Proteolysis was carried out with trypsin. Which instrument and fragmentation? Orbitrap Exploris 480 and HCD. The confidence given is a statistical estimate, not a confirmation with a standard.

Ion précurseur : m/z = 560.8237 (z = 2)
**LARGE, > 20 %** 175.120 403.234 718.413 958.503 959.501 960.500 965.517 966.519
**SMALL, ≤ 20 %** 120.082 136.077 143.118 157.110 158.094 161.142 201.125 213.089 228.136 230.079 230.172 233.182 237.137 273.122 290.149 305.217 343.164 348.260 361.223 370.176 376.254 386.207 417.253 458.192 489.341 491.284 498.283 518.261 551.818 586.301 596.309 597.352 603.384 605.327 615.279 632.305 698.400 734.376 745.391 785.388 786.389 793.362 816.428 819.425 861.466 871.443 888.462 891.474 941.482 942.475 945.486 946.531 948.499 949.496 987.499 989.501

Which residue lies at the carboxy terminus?
Arginine, symbol R.

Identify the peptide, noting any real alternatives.
[TMTpro]-AINDLDR, almost certain

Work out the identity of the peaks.
175.120 [y_1]; 290.149 [y_2]; 403.234 [y_3]; 518.261 [y_4]; 632.305 [y_5]; 745.391 [y_6]; 376.254 [b_1]; 489.341 [b_2]; 603.384 [b_3]; 718.413 [b_4]; 946.531 [b_6]; 157.110 [y_1-H2O]; 158.094 [y_1-NH3]; 273.122 [y_2-NH3]; 386.207 [y_3-NH3]; 615.279 [y_5-NH3]; 348.260 [a_1]; 551.818 [parent-H2O++]; 228.136 [int(IN)]; 230.079 [int(ND)]; 343.164 [int(IND)]; 458.192 [int(NDLD)]; 305.217 [cleaved tag]